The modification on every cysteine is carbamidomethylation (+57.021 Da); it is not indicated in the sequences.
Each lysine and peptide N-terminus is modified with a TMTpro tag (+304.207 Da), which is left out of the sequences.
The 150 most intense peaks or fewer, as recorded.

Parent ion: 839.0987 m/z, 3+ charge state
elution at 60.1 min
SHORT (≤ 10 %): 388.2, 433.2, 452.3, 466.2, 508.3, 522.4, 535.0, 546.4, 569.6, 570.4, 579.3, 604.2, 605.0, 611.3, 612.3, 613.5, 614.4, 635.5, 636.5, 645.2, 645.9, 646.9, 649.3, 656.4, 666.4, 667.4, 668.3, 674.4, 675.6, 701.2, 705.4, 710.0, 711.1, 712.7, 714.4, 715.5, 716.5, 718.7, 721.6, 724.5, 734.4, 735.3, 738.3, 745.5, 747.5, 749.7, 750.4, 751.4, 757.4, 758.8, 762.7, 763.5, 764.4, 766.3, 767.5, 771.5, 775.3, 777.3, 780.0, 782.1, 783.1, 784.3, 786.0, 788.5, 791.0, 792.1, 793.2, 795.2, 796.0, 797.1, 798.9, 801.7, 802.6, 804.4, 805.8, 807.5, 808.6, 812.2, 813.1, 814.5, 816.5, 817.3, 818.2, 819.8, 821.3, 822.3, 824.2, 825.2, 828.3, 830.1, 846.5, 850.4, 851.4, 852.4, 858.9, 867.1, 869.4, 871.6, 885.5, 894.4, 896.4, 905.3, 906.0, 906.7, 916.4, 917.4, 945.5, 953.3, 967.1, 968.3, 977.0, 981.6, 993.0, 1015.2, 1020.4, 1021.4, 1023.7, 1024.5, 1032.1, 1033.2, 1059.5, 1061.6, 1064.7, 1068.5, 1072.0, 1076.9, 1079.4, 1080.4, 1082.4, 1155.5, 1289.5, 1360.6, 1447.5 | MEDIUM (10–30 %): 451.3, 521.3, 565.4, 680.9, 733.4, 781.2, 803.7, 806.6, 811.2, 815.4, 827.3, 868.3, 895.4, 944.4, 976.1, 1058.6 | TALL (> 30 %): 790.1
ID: SDQMEPSPLASSLSDTNK - high
Modifications: only the fixed ones; Formula: C93[13C]14H177N23[15N]4O39S; Theoretical neutral mass: 2514.2769 Da; Intensity explained: 26%; Protein's organism: Homo sapiens; Measured neutral mass: 2514.274 Da
Identified fragments: 815.4: b13-H2O++; 868.3: y5+; 976.1: b16++; 895.4: b5+; 680.9: b10++; 811.2: y13++; 565.4: y2+; 451.3: y1+; 758.8: b12-H2O++; 666.4: y3+; 896.4: b5+ isotope; 1079.4: b7+; 850.4: y5-H2O+; 766.3: b4+; 869.4: y5+ isotope; 1360.6: b10+; 1155.5: y8+; 767.5: b4+ isotope; 1080.4: b7+ isotope; 1068.5: y7+; 452.3: y1+ isotope; 1289.5: b9+; 981.6: y6+; 667.4: y3+ isotope

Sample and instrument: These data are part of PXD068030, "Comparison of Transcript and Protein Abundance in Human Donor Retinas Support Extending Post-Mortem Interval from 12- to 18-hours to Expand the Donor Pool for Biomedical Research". Organism(s): Homo sapiens. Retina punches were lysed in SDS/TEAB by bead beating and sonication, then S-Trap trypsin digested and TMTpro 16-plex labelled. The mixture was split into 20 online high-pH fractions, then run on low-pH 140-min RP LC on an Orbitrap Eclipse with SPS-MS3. Conditions of this sample: material: retina (macular punch inferior to fovea); mixed in multiplex: post-mortem interval 12 h and 18 h, 7 donors; fraction: high pH fraction 22% acetonitrile. Digest: trypsin. Data were collected with CID fragmentation on Orbitrap Eclipse. MS2 resolution: low (0.5 m/z tolerance).